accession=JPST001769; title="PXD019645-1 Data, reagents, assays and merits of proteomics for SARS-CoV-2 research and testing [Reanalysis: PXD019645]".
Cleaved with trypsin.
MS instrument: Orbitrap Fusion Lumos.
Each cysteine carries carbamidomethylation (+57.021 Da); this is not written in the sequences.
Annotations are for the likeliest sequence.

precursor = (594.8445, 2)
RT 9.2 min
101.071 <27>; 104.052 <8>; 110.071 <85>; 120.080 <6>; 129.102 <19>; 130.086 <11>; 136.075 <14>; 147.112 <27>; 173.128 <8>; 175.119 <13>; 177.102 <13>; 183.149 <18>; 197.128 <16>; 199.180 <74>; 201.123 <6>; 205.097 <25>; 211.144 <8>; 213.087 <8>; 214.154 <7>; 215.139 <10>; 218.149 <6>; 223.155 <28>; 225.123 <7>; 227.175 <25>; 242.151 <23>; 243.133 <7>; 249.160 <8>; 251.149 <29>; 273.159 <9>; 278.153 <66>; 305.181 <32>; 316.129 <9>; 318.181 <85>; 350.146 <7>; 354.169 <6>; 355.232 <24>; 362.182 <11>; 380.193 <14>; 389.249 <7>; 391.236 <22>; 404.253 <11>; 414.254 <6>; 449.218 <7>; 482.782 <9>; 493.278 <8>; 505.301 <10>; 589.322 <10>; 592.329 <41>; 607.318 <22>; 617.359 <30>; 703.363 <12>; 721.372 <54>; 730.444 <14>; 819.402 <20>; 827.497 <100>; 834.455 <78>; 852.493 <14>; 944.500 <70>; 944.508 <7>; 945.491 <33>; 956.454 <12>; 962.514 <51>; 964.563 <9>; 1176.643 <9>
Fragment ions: {"imm(Q)": 101.071, "y1-H2O": 129.102, "y1-NH3": 130.086, "y1": 147.112, "a2": 199.180, "y2-NH3": 201.123, "y2": 218.149, "b2": 227.175, "y3": 305.181, "b3": 355.232, "y4": 404.253, "y5": 505.301, "y6": 592.329, "y7-H2O": 703.363, "y7": 721.372, "y8": 834.455, "y9-H2O": 944.508, "y9-NH3": 945.491, "y9": 962.514}
Peptide call: LLQLESTVSAK 99%
Precursor error: -1.4 ppm | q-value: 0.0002 | Precursor neutral mass: 1187.674 Da